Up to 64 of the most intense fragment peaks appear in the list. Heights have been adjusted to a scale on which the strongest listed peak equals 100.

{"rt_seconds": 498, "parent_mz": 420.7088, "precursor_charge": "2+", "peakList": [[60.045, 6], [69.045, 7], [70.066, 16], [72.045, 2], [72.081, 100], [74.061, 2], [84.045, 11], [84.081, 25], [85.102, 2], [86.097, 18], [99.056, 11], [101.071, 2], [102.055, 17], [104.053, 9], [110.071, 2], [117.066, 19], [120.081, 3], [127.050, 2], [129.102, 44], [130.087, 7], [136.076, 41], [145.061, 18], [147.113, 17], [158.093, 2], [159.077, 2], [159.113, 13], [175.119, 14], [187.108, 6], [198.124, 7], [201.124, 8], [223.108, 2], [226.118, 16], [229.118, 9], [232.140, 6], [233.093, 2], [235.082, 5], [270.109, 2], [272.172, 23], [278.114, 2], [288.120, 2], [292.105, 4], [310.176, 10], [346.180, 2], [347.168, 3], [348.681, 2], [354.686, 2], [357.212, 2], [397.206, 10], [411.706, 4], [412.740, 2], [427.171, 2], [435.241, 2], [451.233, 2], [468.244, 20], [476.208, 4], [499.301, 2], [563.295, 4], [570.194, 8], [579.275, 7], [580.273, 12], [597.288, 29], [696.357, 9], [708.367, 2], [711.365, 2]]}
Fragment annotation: 72.081 imm V, 129.102 y1-H2O, 136.076 imm Y, 597.288 y5, 84.081 imm K-NH3, 468.244 y4, 117.066 a2, 145.061 b2, 147.113 y1, 102.055 imm E, 226.118 b3-H2O, 159.113 internal SV-CO, 84.045 imm E-H2O, 310.176 y2, 397.206 y3, 696.357 y6, 229.118 internal VE, 201.124 internal VE-CO, 579.275 y5-H2O, 130.087 y1-NH3, 60.045 imm S, 187.108 internal SV, 411.706 precursor-H2O^2+, 348.681 y6^2+, 159.077 internal AS, 270.109 internal EAS-H2O, 127.050 b2-H2O, 288.120 internal EAS
Suggested sequence: GSVEASYK (confident, 99%)
Elemental formula: C36H57N9O14
Theoretical neutral mass: 839.4025 Da
Mass error: +0.7 ppm
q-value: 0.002
Order not shown by the fragments: G1-S2

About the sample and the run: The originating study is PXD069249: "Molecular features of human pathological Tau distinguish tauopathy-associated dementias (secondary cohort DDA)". This sample is of Homo sapiens origin. The sample: material: brain tissue, Brodmann area 39; extract: sarkosyl-insoluble fraction; clinical group: Pick's disease. enzyme=trypsin. Spectra from Q Exactive HF, fragmentation method HCD.